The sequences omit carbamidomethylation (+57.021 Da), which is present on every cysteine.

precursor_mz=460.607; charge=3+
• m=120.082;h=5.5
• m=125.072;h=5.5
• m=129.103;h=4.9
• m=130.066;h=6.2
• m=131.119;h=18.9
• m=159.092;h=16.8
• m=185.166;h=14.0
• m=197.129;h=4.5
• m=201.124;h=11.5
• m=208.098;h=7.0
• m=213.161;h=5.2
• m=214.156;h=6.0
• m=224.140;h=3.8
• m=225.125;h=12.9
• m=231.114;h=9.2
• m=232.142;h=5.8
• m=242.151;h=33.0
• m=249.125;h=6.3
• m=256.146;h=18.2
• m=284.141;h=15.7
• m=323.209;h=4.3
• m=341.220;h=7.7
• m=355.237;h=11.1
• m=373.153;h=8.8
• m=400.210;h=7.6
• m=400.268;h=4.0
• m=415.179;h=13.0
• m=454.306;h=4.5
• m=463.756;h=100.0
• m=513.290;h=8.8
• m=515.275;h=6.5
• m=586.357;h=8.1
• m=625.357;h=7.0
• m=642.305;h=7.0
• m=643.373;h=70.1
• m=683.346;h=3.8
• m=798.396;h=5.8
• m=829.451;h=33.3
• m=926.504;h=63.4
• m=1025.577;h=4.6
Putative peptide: LQLVPWGWRPK
Confidence: 0.99
Theoretical neutral mass: 1378.7874 Da
Matched intensity: 78%
Order taken from the database: L1-Q2, G7-W8, R9-K11
Peak assignments: {"129.103": "y1-H2O", "159.092": "imm(W)", "185.166": "internal LV-CO", "197.129": "internal VP", "213.161": "internal LV", "214.156": "a2", "224.140": "b2-H2O", "225.125": "b2-NH3", "242.151": "b2", "256.146": "internal PW-CO", "284.141": "internal PW", "341.220": "internal QLV", "355.237": "b3", "400.210": "internal GWR", "400.268": "y3", "454.306": "b4", "463.756": "y7^2", "513.290": "y8^2", "625.357": "y10-NH3^2", "643.373": "y5", "683.346": "internal PWGWR", "829.451": "y6", "926.504": "y7", "1025.577": "y8"}

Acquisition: Sample species: Homo sapiens. The data were collected using HCD fragmentation.